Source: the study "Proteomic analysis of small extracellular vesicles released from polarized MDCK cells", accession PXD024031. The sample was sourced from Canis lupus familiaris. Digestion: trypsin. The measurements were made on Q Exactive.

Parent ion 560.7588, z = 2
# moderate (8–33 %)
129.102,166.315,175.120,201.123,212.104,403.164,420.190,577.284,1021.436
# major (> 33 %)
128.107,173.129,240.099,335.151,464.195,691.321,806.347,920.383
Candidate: VTNDNLEC[Carbamidomethyl]R
Assignment confidence: 0.99
Molecular formula: C43H73N15O18S | Monoisotopic mass: 1119.4979 Da | Precursor error: +4.6 ppm | Share of listed intensity explained: 76% | Bonds covered: 8 of 8 | Precursor neutral mass: 1119.503 Da
Annotation: y1 at 175.120; y2 at 335.151; y3 at 464.195; y4 at 577.284; y5 at 691.321; y6 at 806.347; y7 at 920.383; y8 at 1021.436; b2 at 201.123; a2 at 173.129; int LEC[Carbamidomethyl] at 403.164